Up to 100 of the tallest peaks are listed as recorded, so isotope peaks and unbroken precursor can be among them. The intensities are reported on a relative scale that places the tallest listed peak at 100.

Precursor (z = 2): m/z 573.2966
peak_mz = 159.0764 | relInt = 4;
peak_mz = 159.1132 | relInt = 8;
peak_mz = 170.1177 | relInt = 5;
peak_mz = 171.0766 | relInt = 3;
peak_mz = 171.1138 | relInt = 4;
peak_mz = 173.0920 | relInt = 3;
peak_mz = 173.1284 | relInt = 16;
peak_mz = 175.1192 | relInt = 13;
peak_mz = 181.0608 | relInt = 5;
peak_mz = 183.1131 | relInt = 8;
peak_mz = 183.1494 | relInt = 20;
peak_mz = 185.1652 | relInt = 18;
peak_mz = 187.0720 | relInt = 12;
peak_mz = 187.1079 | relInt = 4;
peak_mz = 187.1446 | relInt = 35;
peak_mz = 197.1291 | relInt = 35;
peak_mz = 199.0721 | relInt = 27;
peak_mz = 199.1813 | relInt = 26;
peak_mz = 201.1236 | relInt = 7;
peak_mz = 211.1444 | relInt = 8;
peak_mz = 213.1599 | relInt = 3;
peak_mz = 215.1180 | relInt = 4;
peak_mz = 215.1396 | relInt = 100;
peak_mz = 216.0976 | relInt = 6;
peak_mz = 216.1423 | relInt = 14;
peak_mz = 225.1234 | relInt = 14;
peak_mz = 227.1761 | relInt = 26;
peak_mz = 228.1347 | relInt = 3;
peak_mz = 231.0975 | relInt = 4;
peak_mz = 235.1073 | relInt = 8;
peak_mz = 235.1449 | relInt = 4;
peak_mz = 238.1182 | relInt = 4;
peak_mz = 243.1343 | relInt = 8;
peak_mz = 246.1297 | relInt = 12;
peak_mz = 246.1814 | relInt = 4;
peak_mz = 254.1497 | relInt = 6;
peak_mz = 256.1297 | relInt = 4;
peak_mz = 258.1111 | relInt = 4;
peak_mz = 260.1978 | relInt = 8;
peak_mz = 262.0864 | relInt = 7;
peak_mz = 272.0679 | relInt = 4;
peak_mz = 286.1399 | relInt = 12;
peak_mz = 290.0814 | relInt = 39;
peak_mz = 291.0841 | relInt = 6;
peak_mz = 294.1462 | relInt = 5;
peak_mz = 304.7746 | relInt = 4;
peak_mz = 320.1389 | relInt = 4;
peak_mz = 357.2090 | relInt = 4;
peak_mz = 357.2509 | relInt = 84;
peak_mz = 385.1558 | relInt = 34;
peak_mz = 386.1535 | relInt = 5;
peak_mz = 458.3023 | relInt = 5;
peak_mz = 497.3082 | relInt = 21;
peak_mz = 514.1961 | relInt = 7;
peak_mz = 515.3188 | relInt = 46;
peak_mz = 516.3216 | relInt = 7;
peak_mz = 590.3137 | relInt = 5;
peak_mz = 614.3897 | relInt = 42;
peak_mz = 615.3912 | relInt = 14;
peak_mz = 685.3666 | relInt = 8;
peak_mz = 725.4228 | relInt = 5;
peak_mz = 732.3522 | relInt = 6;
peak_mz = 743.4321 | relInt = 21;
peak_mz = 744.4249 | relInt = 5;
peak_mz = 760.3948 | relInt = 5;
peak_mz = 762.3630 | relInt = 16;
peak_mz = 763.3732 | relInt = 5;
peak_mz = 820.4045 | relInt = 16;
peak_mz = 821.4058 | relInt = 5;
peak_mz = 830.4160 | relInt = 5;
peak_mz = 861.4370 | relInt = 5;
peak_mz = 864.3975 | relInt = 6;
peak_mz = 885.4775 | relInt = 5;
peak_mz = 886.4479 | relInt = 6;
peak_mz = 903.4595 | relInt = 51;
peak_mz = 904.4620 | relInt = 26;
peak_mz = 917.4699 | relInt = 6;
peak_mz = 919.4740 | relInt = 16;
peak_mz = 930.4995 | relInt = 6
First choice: EIC(cam)EVGTPIK
ID confidence: 0.99
Formula: C49H84N12O17S; Monoisotopic mass: 1144.5798 Da; Precursor error: -1.0 ppm; Bonds covered: 7 of 9; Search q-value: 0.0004; Measured neutral mass: 1144.579 Da
Ion assignments: 260.1978 y2, 357.2509 y3, 458.3023 y4, 515.3188 y5, 614.3897 y6, 743.4321 y7, 903.4595 y8, 243.1343 b2, 497.3082 y5-H2O, 725.4228 y7-H2O, 225.1234 b2-H2O, 385.1558 b3-H2O, 514.1961 b4-H2O, 215.1396 a2, 159.0764 GT internal, 183.1494 PI-CO internal, 211.1444 PI internal, 238.1182 GTP-H2O internal, 256.1297 GTP internal, 262.0864 C(cam)E-CO internal, 286.1399 EVG internal, 290.0814 C(cam)E internal, 216.1423 a2 13C, 291.0841 C(cam)E internal 13C, 516.3216 y5 13C, 615.3912 y6 13C, 904.4620 y8 13C

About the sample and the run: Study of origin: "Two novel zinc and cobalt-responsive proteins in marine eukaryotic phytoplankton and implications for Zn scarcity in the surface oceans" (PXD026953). Recorded for this sample: organism: Thalassiosira pseudonana; strain: CCMP1335; material: whole cells; treatment: cobalt added (no zinc); time: log phase; medium: EDTA-buffered trace metal seawater medium. The proteins were cleaved with trypsin. Note that the instrument was Q Exactive.